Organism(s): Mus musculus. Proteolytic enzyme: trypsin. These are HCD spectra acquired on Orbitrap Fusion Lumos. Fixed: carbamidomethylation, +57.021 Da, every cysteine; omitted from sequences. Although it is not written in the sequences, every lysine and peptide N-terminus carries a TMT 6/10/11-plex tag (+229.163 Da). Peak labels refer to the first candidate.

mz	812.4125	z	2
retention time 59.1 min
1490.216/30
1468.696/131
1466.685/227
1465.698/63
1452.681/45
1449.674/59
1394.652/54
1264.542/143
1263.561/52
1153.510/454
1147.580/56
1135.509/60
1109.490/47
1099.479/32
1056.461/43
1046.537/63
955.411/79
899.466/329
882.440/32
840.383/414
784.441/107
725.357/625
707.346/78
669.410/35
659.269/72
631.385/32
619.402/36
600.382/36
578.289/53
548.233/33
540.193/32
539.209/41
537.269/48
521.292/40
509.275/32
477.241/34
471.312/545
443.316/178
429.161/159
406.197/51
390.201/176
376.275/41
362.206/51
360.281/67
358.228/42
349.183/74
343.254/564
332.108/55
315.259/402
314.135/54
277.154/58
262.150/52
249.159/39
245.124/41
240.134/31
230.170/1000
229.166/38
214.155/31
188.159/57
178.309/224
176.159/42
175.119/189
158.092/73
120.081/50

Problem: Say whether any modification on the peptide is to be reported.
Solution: No, none.

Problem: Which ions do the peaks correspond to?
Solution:
mz,ion
175.119,y1
262.150,y2
349.183,y3
477.241,y4
578.289,y5
725.357,y6
840.383,y7
955.411,y8
1056.461,y9
1153.510,y10
343.254,b1
471.312,b2
669.410,b4
784.441,b5
899.466,b6
1046.537,b7
1147.580,b8
158.092,y1-NH3
245.124,y2-NH3
707.346,y6-H2O
1135.509,y10-H2O
1263.561,y11-H2O
1264.542,y11-NH3
882.440,b6-NH3
315.259,a1
443.316,a2
314.135,internal-PTD
332.108,internal-TDD
429.161,internal-PTDD
120.081,immonium F
230.170,tag ion

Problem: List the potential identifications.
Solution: LQPTDDFTQSSR (0.99)

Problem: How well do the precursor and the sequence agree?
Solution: m/z (calc) = 812.4124; error = +0.1 ppm.